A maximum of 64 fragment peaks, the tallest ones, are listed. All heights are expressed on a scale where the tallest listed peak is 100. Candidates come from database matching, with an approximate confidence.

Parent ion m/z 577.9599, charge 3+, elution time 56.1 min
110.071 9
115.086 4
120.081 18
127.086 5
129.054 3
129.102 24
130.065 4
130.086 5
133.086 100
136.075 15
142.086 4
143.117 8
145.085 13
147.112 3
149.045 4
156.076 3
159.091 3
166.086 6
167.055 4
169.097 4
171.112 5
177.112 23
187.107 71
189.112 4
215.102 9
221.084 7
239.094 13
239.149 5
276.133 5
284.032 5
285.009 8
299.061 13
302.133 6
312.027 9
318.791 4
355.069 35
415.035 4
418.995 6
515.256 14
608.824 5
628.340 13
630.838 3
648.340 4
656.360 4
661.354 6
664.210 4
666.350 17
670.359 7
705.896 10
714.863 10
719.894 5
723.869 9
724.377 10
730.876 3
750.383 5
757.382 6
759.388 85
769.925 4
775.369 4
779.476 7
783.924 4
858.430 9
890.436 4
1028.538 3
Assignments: 759.39 = y14++, 187.11 = a2, 120.08 = F immonium, 666.35 = y12++, 515.26 = y5, 628.34 = y6, 215.10 = b2, 858.43 = y8, 757.38 = y7, 302.13 = y3, 750.38 = y14-H2O++, 775.37 = b7, 730.88 = y13++, 1028.54 = y10
Assignment: DVGEFRAVTELGRPDA
Estimated confidence: 98%
Runners-up: nothing close
Theoretical neutral mass: 1730.8588 Da
Matched intensity: 36%
Bond coverage: 10 of 15
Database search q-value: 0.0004
Source protein: HLA class II histocompatibility antigen, DRB1 beta chain (HLA-DRB1, P01911)
Species: Homo sapiens
Stretches of unproven order: D1-V2, F5-R6, G12-R13, P14-A16

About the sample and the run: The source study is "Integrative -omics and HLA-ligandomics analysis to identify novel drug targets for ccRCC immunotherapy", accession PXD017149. Sample from Homo sapiens. No protease was added before measurement. The instrument in this experiment was LTQ Orbitrap; ions were fragmented by HCD.